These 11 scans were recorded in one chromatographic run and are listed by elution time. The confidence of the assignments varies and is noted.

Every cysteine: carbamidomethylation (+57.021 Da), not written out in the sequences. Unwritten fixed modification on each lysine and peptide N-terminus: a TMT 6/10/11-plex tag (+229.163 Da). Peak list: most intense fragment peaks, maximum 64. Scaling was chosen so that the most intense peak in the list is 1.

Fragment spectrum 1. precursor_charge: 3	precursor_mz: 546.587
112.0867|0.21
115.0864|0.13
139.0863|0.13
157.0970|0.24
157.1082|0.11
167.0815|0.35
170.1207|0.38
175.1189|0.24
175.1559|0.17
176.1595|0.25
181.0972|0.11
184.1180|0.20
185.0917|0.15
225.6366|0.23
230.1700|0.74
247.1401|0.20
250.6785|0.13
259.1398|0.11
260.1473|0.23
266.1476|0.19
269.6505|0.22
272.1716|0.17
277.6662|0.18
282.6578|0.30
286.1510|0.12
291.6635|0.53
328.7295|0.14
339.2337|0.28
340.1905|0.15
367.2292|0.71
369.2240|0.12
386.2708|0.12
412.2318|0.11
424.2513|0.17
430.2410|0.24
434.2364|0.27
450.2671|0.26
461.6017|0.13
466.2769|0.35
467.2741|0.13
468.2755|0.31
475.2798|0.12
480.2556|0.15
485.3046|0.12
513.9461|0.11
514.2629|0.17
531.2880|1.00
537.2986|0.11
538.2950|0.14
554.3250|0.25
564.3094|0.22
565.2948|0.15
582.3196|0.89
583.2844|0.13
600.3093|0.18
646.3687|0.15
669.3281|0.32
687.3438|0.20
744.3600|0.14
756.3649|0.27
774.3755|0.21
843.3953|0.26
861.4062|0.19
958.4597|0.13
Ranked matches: {"HTNPSSSS(ph)PGTRT": "90%", "HTNPSSS(ph)SPGTRT": "5%"}
Positional isomers that this scan does not fully resolve.
Formula: C60[13C]4H106N20[15N]O27P; Calculated mass: 1636.7409 Da; Share of listed intensity explained: 59%; From protein: Transforming growth factor-beta receptor-associated protein 1 (TGFBRAP1, Q8WUH2); Location: 848-860
Fragment matches, assuming the first:
| m/z | ion |
|---|---|
| 112.0867 | imm R-NH3 |
| 157.0970 | int PS-CO |
| 167.0815 | int PS-H2O |
| 184.1180 | b1(2+) |
| 185.0917 | int PS |
| 225.6366 | b2-H2O(2+) |
| 230.1700 | tag ion |
| 259.1398 | y2-NH3 |
| 266.1476 | y5(2+) |
| 282.6578 | b3-H2O(2+) |
| 291.6635 | b3(2+) |
| 339.2337 | a1 |
| 340.1905 | b4(2+) |
| 367.2292 | b1 |
| 412.2318 | int PGTR |
| 434.2364 | y4 |
| 450.2671 | b2-H2O |
| 468.2755 | b2 |
| 514.2629 | y5-NH3 |
| 531.2880 | y5 |
| 554.3250 | a3 |
| 564.3094 | b3-H2O |
| 565.2948 | b3-NH3 |
| 582.3196 | b3 |
| 600.3093 | y6-H3PO4 |
| 687.3438 | y7-H3PO4 |
| 774.3755 | y8-H3PO4 |
| 861.4062 | y9-H3PO4 |
| 958.4597 | y10-H3PO4 |

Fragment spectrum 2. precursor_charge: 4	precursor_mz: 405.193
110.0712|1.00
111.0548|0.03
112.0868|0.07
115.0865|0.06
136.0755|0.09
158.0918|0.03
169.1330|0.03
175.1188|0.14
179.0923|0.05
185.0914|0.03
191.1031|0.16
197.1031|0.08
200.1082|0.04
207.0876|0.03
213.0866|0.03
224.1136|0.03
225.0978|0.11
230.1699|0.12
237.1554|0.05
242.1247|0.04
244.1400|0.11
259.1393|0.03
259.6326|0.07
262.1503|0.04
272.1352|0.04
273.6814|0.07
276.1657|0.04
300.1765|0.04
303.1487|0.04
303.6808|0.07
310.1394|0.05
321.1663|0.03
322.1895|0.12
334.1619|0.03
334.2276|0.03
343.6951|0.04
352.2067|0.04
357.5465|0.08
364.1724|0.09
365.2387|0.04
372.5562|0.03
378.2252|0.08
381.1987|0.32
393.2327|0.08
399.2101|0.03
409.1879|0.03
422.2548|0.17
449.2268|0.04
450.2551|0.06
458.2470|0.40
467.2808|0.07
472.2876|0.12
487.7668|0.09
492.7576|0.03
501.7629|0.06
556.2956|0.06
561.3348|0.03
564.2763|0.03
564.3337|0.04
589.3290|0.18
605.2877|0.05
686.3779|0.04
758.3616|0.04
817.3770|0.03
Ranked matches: {"YGRPPDSHHS(ph)R": "90%", "YGRPPDS(ph)HHSR": "10%"}
Positional isomers that this scan does not fully resolve.
Formula: C63[13C]4H102N22[15N]O22P; Calculated mass: 1616.7412 Da; Share of listed intensity explained: 70%; From protein: Serine/arginine-rich splicing factor 2 (SRSF2, Q01130); Location: 92-102
Fragment matches, assuming the first:
| m/z | ion |
|---|---|
| 110.0712 | imm H |
| 112.0868 | imm R-NH3 |
| 136.0755 | imm Y |
| 158.0918 | y1-NH3 |
| 175.1188 | y1 |
| 185.0914 | int PD-CO |
| 191.1031 | y3-H3PO4(2+) |
| 197.1031 | int SH-CO |
| 207.0876 | int SH-H2O |
| 213.0866 | int PD |
| 225.0978 | int SH |
| 230.1699 | tag ion |
| 244.1400 | y2-H3PO4 |
| 259.6326 | y4-H3PO4(2+) |
| 303.1487 | y5-H3PO4(2+) |
| 303.6808 | b3(2+) |
| 310.1394 | int PPD |
| 343.6951 | b4-NH3(2+) |
| 352.2067 | b4(2+) |
| 365.2387 | a1 |
| 381.1987 | y3-H3PO4 |
| 393.2327 | b1 |
| 409.1879 | y7-H3PO4(2+) |
| 422.2548 | a2 |
| 450.2551 | b2 |
| 458.2470 | b6(2+) |
| 492.7576 | b7-H2O(2+) |
| 501.7629 | b7(2+) |
| 564.2763 | y10-H3PO4(2+) |
| 589.3290 | b3-NH3 |
| 605.2877 | y5-H3PO4 |
| 686.3779 | b4-NH3 |

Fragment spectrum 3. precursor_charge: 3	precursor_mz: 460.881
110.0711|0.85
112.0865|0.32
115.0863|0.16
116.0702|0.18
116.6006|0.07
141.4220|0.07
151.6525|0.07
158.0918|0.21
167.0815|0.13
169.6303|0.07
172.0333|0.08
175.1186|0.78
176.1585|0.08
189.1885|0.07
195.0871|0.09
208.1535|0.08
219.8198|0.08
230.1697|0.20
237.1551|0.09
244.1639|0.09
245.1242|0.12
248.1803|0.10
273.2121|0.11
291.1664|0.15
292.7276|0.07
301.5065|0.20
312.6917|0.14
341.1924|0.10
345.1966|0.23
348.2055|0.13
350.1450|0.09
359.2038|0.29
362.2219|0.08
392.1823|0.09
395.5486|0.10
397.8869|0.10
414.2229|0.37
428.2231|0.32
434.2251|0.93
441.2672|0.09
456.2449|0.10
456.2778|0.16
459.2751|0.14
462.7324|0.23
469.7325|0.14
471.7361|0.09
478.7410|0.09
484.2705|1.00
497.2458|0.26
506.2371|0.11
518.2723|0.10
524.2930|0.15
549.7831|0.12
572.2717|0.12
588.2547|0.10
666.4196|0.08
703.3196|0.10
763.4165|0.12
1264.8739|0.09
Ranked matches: {"DRPPCS(ph)PSR": "98%"}
Formula: C50[13C]4H91N17[15N]O20PS; Calculated mass: 1379.6220 Da; Share of listed intensity explained: 40%; From protein: Polypyrimidine tract-binding protein 3 (PTBP3, O95758); Location: 51-59
Fragment matches:
| m/z | ion |
|---|---|
| 112.0865 | imm R-NH3 |
| 158.0918 | y1-NH3 |
| 175.1186 | y1 |
| 230.1697 | tag ion |
| 245.1242 | y2-NH3 |
| 291.1664 | b3-NH3(2+) |
| 341.1924 | y3-H2O |
| 345.1966 | b1 |
| 348.2055 | b4(2+) |
| 359.2038 | y3 |
| 428.2231 | b5(2+) |
| 462.7324 | b6-H3PO4(2+) |
| 469.7325 | y8-H3PO4(2+) |
| 484.2705 | b2-NH3 |
| 588.2547 | y5-H3PO4 |

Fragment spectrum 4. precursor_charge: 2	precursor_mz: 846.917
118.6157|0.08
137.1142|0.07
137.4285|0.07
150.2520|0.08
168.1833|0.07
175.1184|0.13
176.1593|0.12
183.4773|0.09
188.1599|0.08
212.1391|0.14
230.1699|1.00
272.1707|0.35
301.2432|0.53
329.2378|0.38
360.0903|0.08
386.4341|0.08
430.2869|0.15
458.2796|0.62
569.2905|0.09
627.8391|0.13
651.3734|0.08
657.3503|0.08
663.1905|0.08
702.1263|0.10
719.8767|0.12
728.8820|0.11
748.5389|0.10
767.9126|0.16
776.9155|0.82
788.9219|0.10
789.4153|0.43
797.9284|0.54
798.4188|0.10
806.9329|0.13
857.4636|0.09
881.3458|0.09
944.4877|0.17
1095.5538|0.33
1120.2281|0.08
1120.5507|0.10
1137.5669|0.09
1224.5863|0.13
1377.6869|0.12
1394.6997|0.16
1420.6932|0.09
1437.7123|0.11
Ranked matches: {"VEPSSQSPGRS(ph)PR": "99%"}
Formula: C64[13C]4H115N21[15N]O26P; Calculated mass: 1691.8195 Da; Share of listed intensity explained: 48%; From protein: ELKS/Rab6-interacting/CAST family member 1 (ERC1, Q8IUD2); Location: 11-23
Fragment matches:
| m/z | ion |
|---|---|
| 175.1184 | y1 |
| 230.1699 | tag ion |
| 272.1707 | y2 |
| 301.2432 | a1 |
| 329.2378 | b1 |
| 430.2869 | a2 |
| 458.2796 | b2 |
| 569.2905 | y11-H3PO4(2+) |
| 627.8391 | b10(2+) |
| 651.3734 | y6-H3PO4 |
| 797.9284 | p-H3PO4(2+) |
| 944.4877 | b7 |
| 1137.5669 | y11-H3PO4 |

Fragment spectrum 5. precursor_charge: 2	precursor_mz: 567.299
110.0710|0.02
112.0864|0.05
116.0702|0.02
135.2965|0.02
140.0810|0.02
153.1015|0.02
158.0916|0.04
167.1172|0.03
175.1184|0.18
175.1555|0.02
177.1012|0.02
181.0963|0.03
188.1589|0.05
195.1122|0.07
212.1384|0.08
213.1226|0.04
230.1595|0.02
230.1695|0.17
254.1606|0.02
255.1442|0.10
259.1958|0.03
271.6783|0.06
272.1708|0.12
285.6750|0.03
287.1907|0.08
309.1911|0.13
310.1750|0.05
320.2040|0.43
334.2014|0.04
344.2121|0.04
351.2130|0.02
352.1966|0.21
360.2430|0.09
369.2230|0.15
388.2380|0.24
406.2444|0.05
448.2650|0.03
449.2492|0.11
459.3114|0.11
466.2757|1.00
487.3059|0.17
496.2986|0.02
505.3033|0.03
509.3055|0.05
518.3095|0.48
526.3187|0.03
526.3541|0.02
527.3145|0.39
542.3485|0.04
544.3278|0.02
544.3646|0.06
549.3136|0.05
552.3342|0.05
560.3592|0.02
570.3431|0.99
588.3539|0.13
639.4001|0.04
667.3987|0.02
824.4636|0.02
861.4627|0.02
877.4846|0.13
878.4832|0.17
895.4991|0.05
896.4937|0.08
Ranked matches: {"GTVT(ph)PPPR": "99%"}
Formula: C44[13C]4H82N12[15N]O16P; Calculated mass: 1132.5845 Da; Share of listed intensity explained: 64%; From protein: Tyrosine-protein kinase ABL1 (ABL1, P00519); Location: 778-785
Fragment matches:
| m/z | ion |
|---|---|
| 112.0864 | imm R-NH3 |
| 158.0916 | y1-NH3 |
| 167.1172 | int PP-CO |
| 175.1184 | y1 |
| 195.1122 | int PP |
| 230.1695 | tag ion |
| 254.1606 | y2-H2O |
| 255.1442 | y2-NH3 |
| 259.1958 | a1 |
| 272.1708 | y2 |
| 287.1907 | b1 |
| 351.2130 | y3-H2O |
| 352.1966 | y3-NH3 |
| 360.2430 | a2 |
| 369.2230 | y3 |
| 388.2380 | b2 |
| 448.2650 | y4-H2O |
| 449.2492 | y4-NH3 |
| 459.3114 | a3 |
| 466.2757 | y4 |
| 487.3059 | b3 |
| 518.3095 | p-H3PO4(2+) |
| 549.3136 | y5-H3PO4 |
| 570.3431 | b4-H3PO4 |
| 667.3987 | b5-H3PO4 |

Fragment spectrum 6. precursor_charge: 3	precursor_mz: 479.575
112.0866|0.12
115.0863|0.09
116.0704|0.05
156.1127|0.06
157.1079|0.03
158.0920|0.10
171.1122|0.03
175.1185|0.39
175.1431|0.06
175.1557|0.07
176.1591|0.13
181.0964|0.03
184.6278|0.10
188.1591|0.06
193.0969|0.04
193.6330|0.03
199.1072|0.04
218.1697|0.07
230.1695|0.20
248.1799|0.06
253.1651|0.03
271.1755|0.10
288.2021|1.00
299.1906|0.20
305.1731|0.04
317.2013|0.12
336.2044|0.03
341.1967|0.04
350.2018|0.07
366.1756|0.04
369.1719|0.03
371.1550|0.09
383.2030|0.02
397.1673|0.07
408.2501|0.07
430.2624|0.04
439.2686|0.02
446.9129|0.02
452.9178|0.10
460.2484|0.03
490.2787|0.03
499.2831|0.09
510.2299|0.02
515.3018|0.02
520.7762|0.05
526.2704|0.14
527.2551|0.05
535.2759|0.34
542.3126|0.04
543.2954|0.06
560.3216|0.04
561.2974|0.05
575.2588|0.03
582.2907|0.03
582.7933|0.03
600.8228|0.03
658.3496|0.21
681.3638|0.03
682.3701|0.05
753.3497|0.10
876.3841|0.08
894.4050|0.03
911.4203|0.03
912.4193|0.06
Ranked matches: {"S(ph)PERPTGDLR": "98%"}
Formula: C54[13C]4H99N17[15N]O22P; Calculated mass: 1435.7023 Da; Share of listed intensity explained: 51%; From protein: Zinc finger CCCH domain-containing protein 13 (ZC3H13, Q5T200); Location: 77-86
Fragment matches:
| m/z | ion |
|---|---|
| 112.0866 | imm R-NH3 |
| 157.1079 | y1-H2O |
| 158.0920 | y1-NH3 |
| 171.1122 | int PT-CO |
| 175.1185 | y1 |
| 181.0964 | int PT-H2O |
| 199.1072 | int PT |
| 230.1695 | tag ion |
| 271.1755 | y2-NH3 |
| 288.2021 | y2 |
| 341.1967 | b4-H3PO4(2+) |
| 369.1719 | a1 |
| 371.1550 | int PTGD |
| 383.2030 | int PER |
| 397.1673 | b1 |
| 446.9129 | p-H3PO4(3+) |
| 460.2484 | y4 |
| 520.7762 | y9(2+) |
| 526.2704 | b8-H3PO4(2+) |
| 561.2974 | y5 |
| 575.2588 | b8(2+) |
| 658.3496 | y6 |

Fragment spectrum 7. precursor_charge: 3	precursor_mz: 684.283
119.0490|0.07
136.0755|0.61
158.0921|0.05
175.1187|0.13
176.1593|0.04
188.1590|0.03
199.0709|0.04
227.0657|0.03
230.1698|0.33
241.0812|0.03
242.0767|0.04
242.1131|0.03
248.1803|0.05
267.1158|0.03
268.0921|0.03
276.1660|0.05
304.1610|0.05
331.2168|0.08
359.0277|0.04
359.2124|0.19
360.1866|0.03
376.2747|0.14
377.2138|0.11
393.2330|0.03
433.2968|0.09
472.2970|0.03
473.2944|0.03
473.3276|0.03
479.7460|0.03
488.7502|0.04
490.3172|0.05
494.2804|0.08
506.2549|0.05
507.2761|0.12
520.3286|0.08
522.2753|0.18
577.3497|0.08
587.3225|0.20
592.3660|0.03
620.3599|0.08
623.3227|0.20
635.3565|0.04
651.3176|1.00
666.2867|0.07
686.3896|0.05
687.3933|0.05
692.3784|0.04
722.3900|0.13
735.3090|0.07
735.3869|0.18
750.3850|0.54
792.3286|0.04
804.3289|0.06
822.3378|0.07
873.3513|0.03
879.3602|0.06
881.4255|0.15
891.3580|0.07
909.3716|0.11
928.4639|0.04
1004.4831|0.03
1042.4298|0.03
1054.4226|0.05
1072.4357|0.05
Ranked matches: {"EYEVMYSSS(ph)CETTR": "80%", "EYEVMYSS(ph)SCETTR": "15%"}
Positional isomers that this scan does not fully resolve.
From protein: La-related protein 4 (LARP4, Q71RC2); Location: 67-80
Fragment matches, assuming the first:
| m/z | ion |
|---|---|
| 136.0755 | imm Y |
| 158.0921 | y1-NH3 |
| 175.1187 | y1 |
| 230.1698 | tag ion |
| 276.1660 | y2 |
| 331.2168 | a1 |
| 359.2124 | b1 |
| 360.1866 | y3-NH3 |
| 377.2138 | y3 |
| 494.2804 | a2 |
| 506.2549 | y4 |
| 522.2753 | b2 |
| 623.3227 | a3 |
| 651.3176 | b3 |
| 666.2867 | y5 |
| 722.3900 | a4 |
| 735.3090 | y6-H3PO4 |
| 750.3850 | b4 |
| 822.3378 | y7-H3PO4 |
| 881.4255 | b5 |
| 909.3716 | y8-H3PO4 |
| 1072.4357 | y9-H3PO4 |

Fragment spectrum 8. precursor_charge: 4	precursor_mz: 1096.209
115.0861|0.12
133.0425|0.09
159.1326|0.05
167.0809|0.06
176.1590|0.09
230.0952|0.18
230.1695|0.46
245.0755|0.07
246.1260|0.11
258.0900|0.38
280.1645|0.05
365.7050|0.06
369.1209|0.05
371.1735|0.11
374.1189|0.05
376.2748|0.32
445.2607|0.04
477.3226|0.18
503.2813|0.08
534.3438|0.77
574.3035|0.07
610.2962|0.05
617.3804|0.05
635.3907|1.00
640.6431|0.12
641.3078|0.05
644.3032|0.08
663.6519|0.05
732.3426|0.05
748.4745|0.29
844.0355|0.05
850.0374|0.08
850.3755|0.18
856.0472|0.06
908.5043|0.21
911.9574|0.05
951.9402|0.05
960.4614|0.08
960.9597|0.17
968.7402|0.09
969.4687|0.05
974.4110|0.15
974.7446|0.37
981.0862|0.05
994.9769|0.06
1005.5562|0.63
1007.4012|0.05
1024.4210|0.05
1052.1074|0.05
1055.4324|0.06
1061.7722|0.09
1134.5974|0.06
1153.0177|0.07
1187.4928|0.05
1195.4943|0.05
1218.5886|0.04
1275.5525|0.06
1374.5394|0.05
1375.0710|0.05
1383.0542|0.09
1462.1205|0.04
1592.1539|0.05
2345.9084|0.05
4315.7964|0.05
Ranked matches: {"SQEREETES(ph)KCDS(ph)EGEEDEEDMEPCLTGTK": "85%", "SQEREET(ph)ESKCDS(ph)EGEEDEEDMEPCLTGTK": "10%"}
Positional isomers that this scan does not fully resolve.
Formula: C160[13C]12H278N41[15N]3O78P2S3; Calculated mass: 4380.8091 Da; Share of listed intensity explained: 65%; From protein: AT-rich interactive domain-containing protein 4A (ARID4A, P29374); Location: 549-578
Fragment matches, assuming the first:
| m/z | ion |
|---|---|
| 133.0425 | imm C(cam) |
| 230.0952 | int PC-CO |
| 230.1695 | tag ion |
| 245.0755 | int ED |
| 258.0900 | int PC |
| 365.7050 | b4(2+) |
| 371.1735 | int PCL |
| 374.1189 | int EED |
| 376.2748 | y1 |
| 445.2607 | b2 |
| 477.3226 | y2 |
| 503.2813 | y7(2+) |
| 534.3438 | y3 |
| 574.3035 | b3 |
| 617.3804 | y4-H2O |
| 635.3907 | y4 |
| 644.3032 | b9-H3PO4(2+) |
| 748.4745 | y5 |
| 908.5043 | y6 |
| 951.9402 | b11(2+) |
| 960.4614 | b12-H3PO4(2+) |
| 960.9597 | b12-H3PO4(2+) M+1 |
| 1005.5562 | y7 |
| 1134.5974 | y8 |

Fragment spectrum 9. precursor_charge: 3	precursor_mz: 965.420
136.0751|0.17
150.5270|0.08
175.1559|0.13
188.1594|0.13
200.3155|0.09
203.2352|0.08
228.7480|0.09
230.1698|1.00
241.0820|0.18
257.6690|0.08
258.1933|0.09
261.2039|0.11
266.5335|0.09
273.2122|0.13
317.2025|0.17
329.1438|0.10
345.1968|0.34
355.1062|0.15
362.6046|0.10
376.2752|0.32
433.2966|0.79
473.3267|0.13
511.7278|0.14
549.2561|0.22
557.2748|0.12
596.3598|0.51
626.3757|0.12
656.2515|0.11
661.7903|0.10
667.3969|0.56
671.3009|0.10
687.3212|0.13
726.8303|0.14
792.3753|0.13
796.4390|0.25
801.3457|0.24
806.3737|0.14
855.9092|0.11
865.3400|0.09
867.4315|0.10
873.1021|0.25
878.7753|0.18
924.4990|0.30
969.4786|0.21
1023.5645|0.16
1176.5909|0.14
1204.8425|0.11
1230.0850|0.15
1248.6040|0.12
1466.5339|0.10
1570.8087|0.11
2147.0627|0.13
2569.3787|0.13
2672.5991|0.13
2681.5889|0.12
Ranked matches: {"DM(ox)EEDRASSS(ph)S(ph)GTIVQEAYGK": "10%", "DM(ox)EEDRASS(ph)S(ph)SGTIVQEAYGK": "10%", "DM(ox)EEDRASS(ph)SS(ph)GTIVQEAYGK": "10%", "DM(ox)EEDRAS(ph)SS(ph)SGTIVQEAYGK": "10%", "none of these": "60%"}
Positional isomers that this scan does not fully resolve.
Fragment matches, assuming the first:
| m/z | ion |
|---|---|
| 136.0751 | imm Y |
| 230.1698 | tag ion |
| 317.2025 | a1 |
| 329.1438 | int QEA |
| 345.1968 | b1 |
| 376.2752 | y1 |
| 433.2966 | y2 |
| 557.2748 | b3-CH4SO |
| 596.3598 | y3 |
| 667.3969 | y4 |
| 796.4390 | y5 |
| 801.3457 | b5-CH4SO |
| 865.3400 | b5 |
| 924.4990 | y6 |
| 1023.5645 | y7 |

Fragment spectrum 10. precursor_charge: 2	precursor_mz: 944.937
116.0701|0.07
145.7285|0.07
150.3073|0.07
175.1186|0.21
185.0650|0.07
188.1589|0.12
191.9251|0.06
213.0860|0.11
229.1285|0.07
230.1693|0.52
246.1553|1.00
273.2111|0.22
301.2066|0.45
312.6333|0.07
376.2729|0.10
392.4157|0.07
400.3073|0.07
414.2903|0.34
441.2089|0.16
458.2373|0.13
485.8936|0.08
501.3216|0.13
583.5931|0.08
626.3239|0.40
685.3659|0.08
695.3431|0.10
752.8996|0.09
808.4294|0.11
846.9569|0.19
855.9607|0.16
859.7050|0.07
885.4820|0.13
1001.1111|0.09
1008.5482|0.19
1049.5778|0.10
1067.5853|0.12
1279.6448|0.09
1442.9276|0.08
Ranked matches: {"ALSS(ph)DSILS(ph)PAPDAR": "95%"}
Formula: C71[13C]4H128N19[15N]O32P2; Calculated mass: 1887.8583 Da; Share of listed intensity explained: 69%; From protein: Mitotic interactor and substrate of PLK1 (MISP, Q8IVT2); Location: 392-406
Fragment matches:
| m/z | ion |
|---|---|
| 175.1186 | y1 |
| 213.0860 | int PD |
| 229.1285 | y2-NH3 |
| 230.1693 | tag ion |
| 246.1553 | y2 |
| 273.2111 | a1 |
| 301.2066 | b1 |
| 414.2903 | b2 |
| 441.2089 | y4-NH3 |
| 458.2373 | y4 |
| 501.3216 | b3 |
| 626.3239 | y6 |
| 685.3659 | b5-H3PO4 |
| 695.3431 | y7-H3PO4 |
| 808.4294 | y8-H3PO4 |
| 885.4820 | b7-H3PO4 |
| 1008.5482 | y10-H3PO4 |

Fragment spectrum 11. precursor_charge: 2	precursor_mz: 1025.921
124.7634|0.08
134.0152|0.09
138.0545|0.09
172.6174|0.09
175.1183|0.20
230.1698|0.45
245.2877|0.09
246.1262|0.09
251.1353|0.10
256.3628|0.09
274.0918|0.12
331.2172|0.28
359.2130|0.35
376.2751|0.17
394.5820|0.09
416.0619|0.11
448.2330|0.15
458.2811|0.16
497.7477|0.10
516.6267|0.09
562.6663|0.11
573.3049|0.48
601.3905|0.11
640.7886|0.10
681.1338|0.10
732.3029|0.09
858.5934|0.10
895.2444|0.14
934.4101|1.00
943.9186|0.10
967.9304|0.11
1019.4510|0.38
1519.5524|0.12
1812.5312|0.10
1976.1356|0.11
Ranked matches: {"EVDFDS(ph)DPMEECLR": "90%"}
Formula: C79[13C]4H129N19[15N]O34PS2; Calculated mass: 2049.8264 Da; Share of listed intensity explained: 56%; From protein: RNA exonuclease 1 homolog (REXO1, Q8N1G1); Location: 605-618
Fragment matches:
| m/z | ion |
|---|---|
| 175.1183 | y1 |
| 230.1698 | tag ion |
| 331.2172 | a1 |
| 359.2130 | b1 |
| 448.2330 | y3 |
| 458.2811 | b2 |
| 573.3049 | b3 |
| 934.4101 | y7 |
| 1019.4510 | b7-H3PO4 |

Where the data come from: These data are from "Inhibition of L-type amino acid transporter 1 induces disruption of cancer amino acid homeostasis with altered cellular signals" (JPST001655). Source organism: Homo sapiens. The sample: material: biliary tract cancer cells; strain: KKU-100; time: 30 min; extract: Fe(III)-IMAC phosphopeptide enrichment. Proteins were subjected to digestion with trypsin. The mass spectrometer used for acquisition was Q Exactive.